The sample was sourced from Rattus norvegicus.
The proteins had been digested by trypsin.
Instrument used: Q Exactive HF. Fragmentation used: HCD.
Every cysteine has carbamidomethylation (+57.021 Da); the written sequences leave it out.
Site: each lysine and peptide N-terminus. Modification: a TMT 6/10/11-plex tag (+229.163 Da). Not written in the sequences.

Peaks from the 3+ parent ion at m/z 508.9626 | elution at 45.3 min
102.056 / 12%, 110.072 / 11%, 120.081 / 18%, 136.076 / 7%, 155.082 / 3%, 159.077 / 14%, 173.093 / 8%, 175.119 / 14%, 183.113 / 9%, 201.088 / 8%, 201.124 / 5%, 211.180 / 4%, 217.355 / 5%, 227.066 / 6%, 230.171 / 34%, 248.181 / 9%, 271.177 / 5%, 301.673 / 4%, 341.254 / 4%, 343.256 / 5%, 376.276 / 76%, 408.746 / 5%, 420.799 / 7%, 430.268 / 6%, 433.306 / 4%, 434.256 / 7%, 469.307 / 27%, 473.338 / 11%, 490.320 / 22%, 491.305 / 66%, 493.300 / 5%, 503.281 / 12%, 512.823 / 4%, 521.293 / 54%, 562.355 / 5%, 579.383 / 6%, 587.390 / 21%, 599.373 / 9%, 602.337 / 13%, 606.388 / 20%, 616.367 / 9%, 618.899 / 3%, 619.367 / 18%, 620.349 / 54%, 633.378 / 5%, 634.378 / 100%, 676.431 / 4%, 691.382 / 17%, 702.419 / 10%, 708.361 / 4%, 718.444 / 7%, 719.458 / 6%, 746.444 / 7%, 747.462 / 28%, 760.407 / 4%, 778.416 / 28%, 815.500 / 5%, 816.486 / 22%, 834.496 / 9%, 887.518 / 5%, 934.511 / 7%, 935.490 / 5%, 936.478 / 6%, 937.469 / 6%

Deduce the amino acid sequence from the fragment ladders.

Taking the precursor at m/z 508.9626 with its charge of 3+, we get a neutral mass of 1523.866 Da.

y ions read from the C-terminal end; the starting point is water plus a proton (19.018):
y1 376.276: +357.258 = K(+229.16)
y2 491.305: +115.029 = D
y3 620.349: +129.044 = E
y4 691.382: +71.033 = A
y5 778.416: +87.034 = S
From the final y ion to the whole peptide (MH+): 746.46 = a gap that may be C(+57.02) + K(+229.16), after taking off the terminal +229.16 (this step gives no order)

b fragments, read from the N-terminus, starting with one proton (1.007):
b2 434.256: +433.249 = a gap that may be F + G, after taking off the terminal +229.16 (this step gives no order)
b3 521.293: +87.037 = S
b4 634.378: +113.085 = L/I
b5 747.462: +113.084 = L/I
b6 834.496: +87.034 = S

That gives (433.249 Da)SLLSAEDK; these steps do not settle the rest. Read L as L or I.

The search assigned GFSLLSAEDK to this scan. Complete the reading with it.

Gap 433.249 -> (tmt)-GF (433.253)
Calculated mass 1523.860 Da; observed 1523.866 Da.

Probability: 0.99
Fragment assignments: immonium E at 102.056, immonium F at 120.081, SA internal at 159.077, AE-CO internal at 173.093, SL-H2O internal at 183.113, AE internal at 201.088, SL internal at 201.124, whole tag at 230.171, y3-H2O++ at 301.673, y1 at 376.276, b2 at 434.256, y2 at 491.305, a3 at 493.300, b3 at 521.293, y3-H2O at 602.337, b4-H2O at 616.367, y3 at 620.349, b4 at 634.378, y4 at 691.382, b5 at 747.462, y5-H2O at 760.407, y5 at 778.416, b6-H2O at 816.486, b6 at 834.496, b7-H2O at 887.518